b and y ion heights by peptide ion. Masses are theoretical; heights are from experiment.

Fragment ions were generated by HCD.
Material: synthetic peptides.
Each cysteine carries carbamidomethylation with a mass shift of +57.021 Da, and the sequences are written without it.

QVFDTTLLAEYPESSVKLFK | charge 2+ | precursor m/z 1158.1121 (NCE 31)
147.113 = 0.09 <y1>
228.134 = 0.24 <b2>
375.203 = 0.11 <b3>
407.265 = 0.13 <y3>
490.230 = 0.11 <b4>
535.360 = 0.19 <y4>
634.429 = 0.14 <y5>
692.325 = 0.09 <b6>
721.461 = 0.13 <y6>
805.409 = 0.13 <b7>
808.493 = 0.18 <y7>
918.493 = 0.15 <b8>
1034.588 = 0.81 <y9>
1197.651 = 0.49 <y10>
1326.694 = 0.51 <y11>
1397.731 = 1.00 <y12>
1510.815 = 0.57 <y13>
1623.899 = 0.14 <y14>
1724.947 = 0.11 <y15>

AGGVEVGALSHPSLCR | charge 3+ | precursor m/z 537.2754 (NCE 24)
129.066 = 0.05 <b2>
186.087 = 0.08 <b3>
285.156 = 0.14 <b4>
316.663 = 0.01 <y5^2>
385.192 = 0.02 <y6^2>
414.198 = 0.09 <b5>
428.708 = 0.04 <y7^2>
485.250 = 0.08 <y8^2>
513.267 = 0.07 <b6>
520.769 = 0.06 <y9^2>
549.280 = 0.74 <y10^2>
598.814 = 0.52 <y11^2>
632.318 = 0.15 <y5>
663.335 = 1.00 <y12^2>
712.869 = 0.08 <y13^2>
741.380 = 0.16 <y14^2>
769.377 = 0.03 <y6>
769.891 = 0.14 <y15^2>
856.409 = 0.04 <y7>
969.493 = 0.02 <y8>
1097.552 = 0.01 <y10>

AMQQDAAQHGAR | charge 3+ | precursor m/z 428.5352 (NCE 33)
175.119 = 0.30 <y1>
203.085 = 0.20 <b2>
220.622 = 0.22 <y4^2>
246.156 = 0.07 <y2>
284.651 = 0.07 <y5^2>
303.178 = 0.73 <y3>
320.170 = 0.30 <y6^2>
331.143 = 0.05 <b3>
355.688 = 0.40 <y7^2>
413.202 = 0.35 <y8^2>
440.236 = 1.00 <y4>
477.231 = 0.10 <y9^2>
541.260 = 0.03 <y10^2>
568.295 = 0.39 <y5>
639.332 = 0.41 <y6>
710.369 = 0.31 <y7>
825.396 = 0.45 <y8>
953.455 = 0.07 <y9>

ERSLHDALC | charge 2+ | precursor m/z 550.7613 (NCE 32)
179.048 = 0.40 <y1>
286.151 = 0.01 <b2>
292.133 = 0.15 <y2>
312.167 = 0.08 <b5^2>
363.170 = 0.01 <y3>
369.680 = 0.90 <b6^2>
373.183 = 0.01 <b3>
405.199 = 1.00 <b7^2>
461.741 = 0.11 <b8^2>
486.267 = 0.06 <b4>
615.255 = 0.02 <y5>
623.326 = 0.10 <b5>
738.353 = 0.23 <b6>
809.390 = 0.22 <b7>
922.474 = 0.12 <b8>

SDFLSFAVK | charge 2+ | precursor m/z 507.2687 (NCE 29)
147.113 = 0.14 <y1>
203.066 = 0.51 <b2>
246.181 = 0.10 <y2>
317.218 = 0.10 <y3>
350.135 = 0.30 <b3>
406.239 = 0.07 <y7^2>
463.219 = 0.02 <b4>
464.287 = 0.12 <y4>
551.319 = 1.00 <y5>
664.403 = 0.69 <y6>
811.471 = 0.77 <y7>
926.498 = 0.09 <y8>

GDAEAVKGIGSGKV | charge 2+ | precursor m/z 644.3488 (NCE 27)
118.086 = 0.02 <y1>
173.056 = 0.05 <b2>
244.093 = 0.24 <b3>
246.181 = 0.11 <y2>
303.203 = 0.10 <y3>
373.135 = 0.20 <b4>
390.235 = 0.08 <y4>
444.173 = 0.31 <b5>
447.256 = 0.28 <y5>
458.285 = 0.11 <y10^2>
522.806 = 0.14 <y11^2>
543.241 = 0.35 <b6>
558.325 = 1.00 <y12^2>
560.340 = 0.05 <y6>
585.809 = 0.18 <b13^2>
615.838 = 0.07 <y13^2>
617.362 = 0.45 <y7>
671.336 = 0.03 <b7>
745.457 = 0.37 <y8>
841.441 = 0.24 <b9>
844.525 = 0.19 <y9>
898.463 = 0.05 <b10>
915.562 = 0.21 <y10>
985.495 = 0.07 <b11>
1042.516 = 0.11 <b12>
1044.605 = 0.05 <y11>
1115.642 = 0.02 <y12>
1170.611 = 0.01 <b13>

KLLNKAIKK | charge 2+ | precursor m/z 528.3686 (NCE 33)
147.113 = 0.59 <y1>
242.186 = 0.25 <b2>
275.208 = 0.41 <y2>
455.316 = 0.50 <b8^2>
464.321 = 0.36 <y8^2>
587.424 = 0.30 <y5>
597.408 = 0.23 <b5>
701.467 = 0.32 <y6>
781.529 = 0.55 <b7>
814.551 = 0.84 <y7>
909.624 = 0.32 <b8>
927.635 = 1.00 <y8>